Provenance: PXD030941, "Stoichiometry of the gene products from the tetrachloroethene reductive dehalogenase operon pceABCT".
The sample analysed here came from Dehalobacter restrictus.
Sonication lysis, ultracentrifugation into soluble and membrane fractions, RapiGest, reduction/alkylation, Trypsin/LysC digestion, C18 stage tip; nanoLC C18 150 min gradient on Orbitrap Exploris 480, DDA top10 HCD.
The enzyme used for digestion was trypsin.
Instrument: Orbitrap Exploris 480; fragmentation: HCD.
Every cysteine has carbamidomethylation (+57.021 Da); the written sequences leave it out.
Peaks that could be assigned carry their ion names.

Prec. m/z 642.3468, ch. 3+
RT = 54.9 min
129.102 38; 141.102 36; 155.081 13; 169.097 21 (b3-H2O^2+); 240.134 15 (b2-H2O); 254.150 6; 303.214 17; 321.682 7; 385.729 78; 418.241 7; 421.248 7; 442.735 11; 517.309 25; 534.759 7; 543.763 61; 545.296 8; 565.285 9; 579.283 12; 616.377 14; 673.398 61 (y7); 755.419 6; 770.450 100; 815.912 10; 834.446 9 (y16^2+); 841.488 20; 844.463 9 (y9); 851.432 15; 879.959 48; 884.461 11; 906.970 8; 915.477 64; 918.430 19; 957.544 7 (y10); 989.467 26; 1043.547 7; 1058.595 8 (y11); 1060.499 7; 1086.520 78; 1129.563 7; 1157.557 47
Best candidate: EKPEFVHTLNGSGLAIGR (confidence 90%)
Mods: none; Precursor error: +1.0 ppm; Share of listed intensity explained: 14%; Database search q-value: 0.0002; Source protein: Serine--tRNA ligase (serS, A0A857DFW0); Taxon: Dehalobacter restrictus; Measured neutral mass: 1924.019 Da; Order not fixed by the main ion series: E1-K2, P3-H7, N10-G11, S12-R18